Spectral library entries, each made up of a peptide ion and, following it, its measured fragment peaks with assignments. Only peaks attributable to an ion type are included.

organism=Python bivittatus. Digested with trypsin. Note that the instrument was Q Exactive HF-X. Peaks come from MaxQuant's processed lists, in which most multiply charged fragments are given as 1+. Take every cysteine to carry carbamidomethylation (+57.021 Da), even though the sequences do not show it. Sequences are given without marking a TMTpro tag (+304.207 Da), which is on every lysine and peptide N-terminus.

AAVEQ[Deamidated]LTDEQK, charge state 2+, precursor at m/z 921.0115
  pico 305.214 intens. 10 cleaved tag
  pico 348.257 intens. 4 a1
  pico 376.251 intens. 18 b1
  pico 447.289 intens. 15 b2
  pico 451.320 intens. 17 y1
  pico 518.362 intens. 2 a3
  pico 546.357 intens. 13 b3
  pico 562.352 intens. 2 y2-17
  pico 579.379 intens. 8 y2
  pico 675.399 intens. 11 b4
  pico 690.411 intens. 3 y3-18
  pico 708.421 intens. 15 y3
  pico 776.449 intens. 2 a5
  pico 804.442 intens. 13 b5
  pico 806.427 intens. 1 y4-17
  pico 823.448 intens. 7 y4
  pico 917.527 intens. 9 b6
  pico 924.496 intens. 11 y5
  pico 1000.560 intens. 1 b7-18
  pico 1018.574 intens. 5 b7
  pico 1037.580 intens. 7 y6
  pico 1115.591 intens. 1 b8-18
  pico 1133.602 intens. 14 b8
  pico 1148.608 intens. 2 y7-18
  pico 1166.622 intens. 5 y7
  pico 1262.643 intens. 7 b9
  pico 1277.657 intens. 2 y8-18
  pico 1295.667 intens. 8 y8
  pico 1390.703 intens. 5 b10
  pico 1394.735 intens. 5 y9
  pico 1465.772 intens. 6 y10
  pico 1841.015 intens. 100 p
Confidence: 99%

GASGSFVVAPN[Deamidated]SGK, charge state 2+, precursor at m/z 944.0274
  pico 305.214 intens. 10 cleaved tag
  pico 362.236 intens. 4 b1
  pico 405.278 intens. 3 a2
  pico 433.273 intens. 13 b2
  pico 451.320 intens. 15 y1
  pico 508.341 intens. 6 y2
  pico 520.305 intens. 6 b3
  pico 577.327 intens. 3 b4
  pico 595.373 intens. 20 y3
  pico 636.363 intens. 2 a5
  pico 664.358 intens. 8 b5
  pico 710.401 intens. 4 y4
  pico 783.432 intens. 4 a6
  pico 789.442 intens. 2 y5-18
  pico 793.416 intens. 3 b6-18
  pico 807.453 intens. 53 y5
  pico 811.426 intens. 22 b6
  pico 878.491 intens. 33 y6
  pico 882.500 intens. 5 a7
  pico 910.495 intens. 32 b7
  pico 935.022 intens. 4 p-18^2
  pico 977.558 intens. 13 y7
  pico 981.569 intens. 2 a8
  pico 1009.563 intens. 35 b8
  pico 1076.627 intens. 5 y8
  pico 1080.600 intens. 29 b9
  pico 1223.698 intens. 2 y9
  pico 1292.681 intens. 6 b11
  pico 1367.747 intens. 3 y11
  pico 1436.735 intens. 3 b13
  pico 1454.778 intens. 4 y12
  pico 1887.046 intens. 100 p
Confidence: 99%